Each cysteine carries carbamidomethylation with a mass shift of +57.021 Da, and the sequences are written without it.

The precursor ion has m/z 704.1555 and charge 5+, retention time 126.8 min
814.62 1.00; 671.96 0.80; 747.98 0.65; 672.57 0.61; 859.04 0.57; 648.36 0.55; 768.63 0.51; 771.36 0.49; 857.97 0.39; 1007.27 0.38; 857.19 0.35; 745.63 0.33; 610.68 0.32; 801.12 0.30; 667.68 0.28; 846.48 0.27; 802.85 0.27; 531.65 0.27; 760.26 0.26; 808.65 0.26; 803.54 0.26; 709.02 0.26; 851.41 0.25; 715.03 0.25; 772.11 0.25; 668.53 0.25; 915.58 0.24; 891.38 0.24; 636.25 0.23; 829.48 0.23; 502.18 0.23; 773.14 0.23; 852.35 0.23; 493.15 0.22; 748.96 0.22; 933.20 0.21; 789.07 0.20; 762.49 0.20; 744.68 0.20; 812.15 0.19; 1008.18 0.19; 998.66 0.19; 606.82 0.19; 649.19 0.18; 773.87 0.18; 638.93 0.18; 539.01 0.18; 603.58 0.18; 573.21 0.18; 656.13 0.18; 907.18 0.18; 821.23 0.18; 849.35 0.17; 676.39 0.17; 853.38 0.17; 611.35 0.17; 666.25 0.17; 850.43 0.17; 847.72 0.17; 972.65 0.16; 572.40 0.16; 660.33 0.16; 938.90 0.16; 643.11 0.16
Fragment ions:
  572.40 y(4)
  859.04 y(14)(2+)
  915.58 y(15)(2+)
  610.68 y(15)(3+)
  648.36 y(16)(3+)
  1007.27 y(17)(2+)
  747.98 y(19)(3+)
  814.62 y(21)(3+)
  573.21 b(5)
Shortlist:
1) M(ox)ALIQMGSVEEAVQALIDLHNHDLGENHHLR(+10) [0.55]
2) MALIQM(ox)GSVEEAVQALIDLHNHDLGENHHLR(+10) [0.45]
The peaks do not settle the modification site.
Source protein: Polypyrimidine tract-binding protein 1 (PTBP1, P26599)
Residues: 519-549
Precursor neutral mass: 3515.741 Da

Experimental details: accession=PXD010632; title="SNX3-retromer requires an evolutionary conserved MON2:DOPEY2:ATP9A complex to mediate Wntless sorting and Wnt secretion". The sample was taken from Homo sapiens. Conditions of this sample: strain: RPE-1; material: cell lysate; extract: GFP nanotrap immunoprecipitation; silac channels: GFP (light), GFP-SNX3 (medium), GFP-SNX12 (heavy). Proteins were subjected to digestion with trypsin. Acquisition details: instrument LTQ Orbitrap Velos, fragmentation CID. Low-resolution MS/MS; allow 0.5 m/z on fragment masses.